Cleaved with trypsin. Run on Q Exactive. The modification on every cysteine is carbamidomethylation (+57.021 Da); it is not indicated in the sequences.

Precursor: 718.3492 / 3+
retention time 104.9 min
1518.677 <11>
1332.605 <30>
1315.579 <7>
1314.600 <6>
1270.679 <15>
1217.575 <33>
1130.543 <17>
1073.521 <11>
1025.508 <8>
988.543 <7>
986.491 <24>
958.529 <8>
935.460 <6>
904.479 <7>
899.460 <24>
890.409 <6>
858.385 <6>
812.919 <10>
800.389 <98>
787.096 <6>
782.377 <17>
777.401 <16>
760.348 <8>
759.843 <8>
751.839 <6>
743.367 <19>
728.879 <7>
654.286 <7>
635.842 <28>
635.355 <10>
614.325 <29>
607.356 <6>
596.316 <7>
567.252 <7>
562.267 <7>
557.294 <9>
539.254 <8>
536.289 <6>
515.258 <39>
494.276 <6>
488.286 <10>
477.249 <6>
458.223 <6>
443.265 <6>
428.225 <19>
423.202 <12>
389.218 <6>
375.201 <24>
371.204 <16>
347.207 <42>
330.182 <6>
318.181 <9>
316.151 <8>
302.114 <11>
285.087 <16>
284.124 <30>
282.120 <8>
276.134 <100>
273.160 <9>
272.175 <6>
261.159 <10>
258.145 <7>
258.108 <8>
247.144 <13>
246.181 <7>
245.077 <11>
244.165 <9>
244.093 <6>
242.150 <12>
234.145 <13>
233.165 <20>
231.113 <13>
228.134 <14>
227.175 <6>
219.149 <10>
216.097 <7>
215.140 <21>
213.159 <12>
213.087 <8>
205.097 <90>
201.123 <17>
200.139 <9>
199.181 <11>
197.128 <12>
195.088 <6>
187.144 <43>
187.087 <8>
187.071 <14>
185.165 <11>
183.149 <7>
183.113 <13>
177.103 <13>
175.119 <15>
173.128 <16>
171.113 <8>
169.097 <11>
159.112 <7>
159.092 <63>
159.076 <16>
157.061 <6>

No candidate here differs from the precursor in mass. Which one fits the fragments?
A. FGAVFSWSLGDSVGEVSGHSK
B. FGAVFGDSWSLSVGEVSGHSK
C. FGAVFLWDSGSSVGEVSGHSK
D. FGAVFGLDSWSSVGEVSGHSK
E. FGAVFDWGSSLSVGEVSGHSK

Answer: C
Matches (b and y ions) = 12 for A, 12 for B, 19 for C, 13 for D and 12 for E.

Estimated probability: 0.99
Peaks accounted for: 276.13 (b3), 800.39 (y8), 205.10 (b2), 159.09 (immonium W), 347.21 (a4), 515.26 (y5), 1217.58 (y13), 1332.61 (y14), 614.33 (y6), 986.49 (y10), 899.46 (y9), 375.20 (b4), 233.17 (internal FL-CO), 428.23 (y4), 743.37 (y7), 782.38 (y8-H2O), 1130.54 (y12), 371.20 (y3), 159.08 (internal GE-CO), 187.07 (internal GE), 228.13 (internal GAV), 247.14 (internal VF), 177.10 (a2), 234.15 (y2), 1518.68 (y15), 302.11 (internal WD), 1073.52 (y11), 261.16 (internal FL), 635.36 (b6), 219.15 (internal VF-CO), 318.18 (internal AVF), 760.35 (y15 2+ isotope), 282.12 (internal SGH), 171.11 (internal AV), 759.84 (y15 2+), 187.09 (b2-H2O), 316.15 (internal EVS), 1315.58 (y14-NH3), 562.27 (internal FLWD), 596.32 (y6-H2O), 1314.60 (y14-H2O), 607.36 (a6), 195.09 (internal GH)